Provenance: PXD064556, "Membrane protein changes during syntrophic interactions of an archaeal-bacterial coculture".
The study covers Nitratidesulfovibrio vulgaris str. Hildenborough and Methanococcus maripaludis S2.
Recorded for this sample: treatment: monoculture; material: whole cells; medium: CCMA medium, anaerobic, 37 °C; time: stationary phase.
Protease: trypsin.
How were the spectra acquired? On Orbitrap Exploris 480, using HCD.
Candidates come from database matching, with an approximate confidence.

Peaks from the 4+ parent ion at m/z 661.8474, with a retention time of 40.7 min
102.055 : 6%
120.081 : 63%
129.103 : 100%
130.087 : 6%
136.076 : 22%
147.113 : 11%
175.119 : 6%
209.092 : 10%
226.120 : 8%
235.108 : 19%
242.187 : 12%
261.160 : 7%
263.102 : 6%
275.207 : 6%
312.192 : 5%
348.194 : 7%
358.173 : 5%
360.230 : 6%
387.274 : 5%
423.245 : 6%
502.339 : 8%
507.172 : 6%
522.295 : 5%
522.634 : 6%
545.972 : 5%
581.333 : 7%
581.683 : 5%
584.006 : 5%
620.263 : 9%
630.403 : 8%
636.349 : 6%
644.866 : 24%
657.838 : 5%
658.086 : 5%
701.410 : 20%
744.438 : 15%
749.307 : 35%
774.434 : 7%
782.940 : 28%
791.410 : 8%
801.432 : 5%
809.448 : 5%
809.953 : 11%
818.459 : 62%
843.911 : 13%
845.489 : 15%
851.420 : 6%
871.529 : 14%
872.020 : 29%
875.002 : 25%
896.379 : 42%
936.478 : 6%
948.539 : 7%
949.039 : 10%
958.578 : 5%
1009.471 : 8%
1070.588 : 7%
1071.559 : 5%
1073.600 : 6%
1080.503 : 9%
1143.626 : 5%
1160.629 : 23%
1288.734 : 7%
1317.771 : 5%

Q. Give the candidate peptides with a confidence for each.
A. NKDFDEFLAYLKSDITNQNLKK 99%

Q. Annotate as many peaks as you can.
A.
- y(1)-H2O, 129.103
- immonium F, 120.081
- y(14)++, 818.459
- b(7), 896.379
- b(6), 749.307
- y(13)++, 782.940
- y(15)++, 875.002
- y(11)++, 644.866
- y(10), 1160.629
- immonium Y, 136.076
- y(12)++, 701.410
- int AY, 235.108
- y(6), 744.438
- y(7), 845.489
- b(14)++, 843.911
- int LK, 242.187
- y(14)-NH3++, 809.953
- y(1), 147.113
- y(16)++ isotope, 949.039
- b(5), 620.263
- b(9), 1080.503
- y(4), 502.339
- b(2)-NH3, 226.120
- y(5), 630.403
- b(8), 1009.471
- y(18)++, 1070.588
- y(16)++, 948.539
- int LAY, 348.194
- y(11), 1288.734
- int FL, 261.160
- y(13)-NH3++, 774.434
- y(2), 275.207
- y(11)-NH3++, 636.349
- immonium E, 102.055
- y(9), 1073.600
- int DF, 263.102
- y(7)++, 423.245
- y(13)+++ isotope, 522.634
- y(1)-NH3, 130.087
- int DFDE, 507.172
- b(3), 358.173
- y(14)+++, 545.972
- y(13)+++, 522.295
- y(14)-H2O++, 809.448
- y(8), 958.578

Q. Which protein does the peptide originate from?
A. ExsB family protein (MMP1590, Q6LWW4, Methanococcus maripaludis), residues 42 to 63.

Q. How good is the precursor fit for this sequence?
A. Referenced to the computed m/z of 661.8459, the error is +2.3 ppm.

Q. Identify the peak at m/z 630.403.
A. Ion: y(5). m/z: 630.403. Corresponds to the last 5 residues (QNLKK), charge 1+.